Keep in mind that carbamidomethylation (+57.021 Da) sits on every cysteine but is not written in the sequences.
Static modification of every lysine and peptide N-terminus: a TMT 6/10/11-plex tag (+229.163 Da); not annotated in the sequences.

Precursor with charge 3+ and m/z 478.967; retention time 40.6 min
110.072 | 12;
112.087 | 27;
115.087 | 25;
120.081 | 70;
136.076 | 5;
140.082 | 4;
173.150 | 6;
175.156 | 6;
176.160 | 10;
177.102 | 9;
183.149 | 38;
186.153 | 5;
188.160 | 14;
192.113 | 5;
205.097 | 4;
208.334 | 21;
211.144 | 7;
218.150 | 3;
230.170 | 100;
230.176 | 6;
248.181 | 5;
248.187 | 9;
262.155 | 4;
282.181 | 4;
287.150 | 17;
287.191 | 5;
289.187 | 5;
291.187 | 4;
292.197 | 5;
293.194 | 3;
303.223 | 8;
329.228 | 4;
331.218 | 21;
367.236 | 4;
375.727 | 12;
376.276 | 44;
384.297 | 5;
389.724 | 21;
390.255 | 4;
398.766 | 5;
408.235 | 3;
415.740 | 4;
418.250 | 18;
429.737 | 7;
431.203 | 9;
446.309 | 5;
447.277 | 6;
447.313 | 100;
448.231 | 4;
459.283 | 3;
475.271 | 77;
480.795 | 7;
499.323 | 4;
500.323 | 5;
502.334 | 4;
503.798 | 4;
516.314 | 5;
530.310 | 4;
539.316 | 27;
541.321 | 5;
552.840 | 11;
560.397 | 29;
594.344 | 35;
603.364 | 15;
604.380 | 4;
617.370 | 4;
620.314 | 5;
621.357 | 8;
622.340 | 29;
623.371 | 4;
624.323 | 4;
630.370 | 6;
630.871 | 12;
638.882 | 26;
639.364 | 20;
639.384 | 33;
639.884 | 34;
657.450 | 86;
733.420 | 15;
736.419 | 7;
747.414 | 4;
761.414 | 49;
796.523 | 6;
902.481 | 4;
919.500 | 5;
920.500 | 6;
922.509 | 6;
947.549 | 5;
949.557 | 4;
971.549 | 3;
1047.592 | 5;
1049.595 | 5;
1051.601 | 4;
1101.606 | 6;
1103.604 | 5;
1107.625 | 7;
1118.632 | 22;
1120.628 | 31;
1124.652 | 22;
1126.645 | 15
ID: TSGFRPIAK
Estimated confidence: 0.99
Not ruled out: -
Elemental formula: C60[13C]8H113N15[15N]2O16
Share of listed intensity explained: 57%
Bond coverage: 8 of 8
Organism: Homo sapiens
Fragment annotation:
y1 376.28
y2 447.31
y3 560.40
y4 657.45
y4^2+ 329.23
y8^2+ 552.84
b1 331.22
b2 418.25
b3 475.27
b4 622.34
b5^2+ 389.72
b8^2+ 530.31
y5-NH3 796.52
y5-NH3^2+ 398.77
b5-NH3 761.41
b6-NH3^2+ 429.74
b7-NH3 971.55
a1 303.22
a2 390.26
a3 447.28
a4 594.34
int(GF-CO) 177.10
int(PI-CO) 183.15
int(GF) 205.10
int(PI) 211.14
int(PIA) 282.18
int(SGFR) 448.23
imm. R-NH3 112.09
imm. F 120.08
tag ion 230.17

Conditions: The sample originates from Homo sapiens. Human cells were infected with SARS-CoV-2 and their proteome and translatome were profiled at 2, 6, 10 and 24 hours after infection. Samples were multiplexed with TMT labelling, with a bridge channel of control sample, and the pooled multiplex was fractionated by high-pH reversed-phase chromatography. Recorded for this sample: run type: fraction series; material: cells; fraction: 8. Digestion: trypsin. Instrument and fragmentation method: Q Exactive HF, HCD.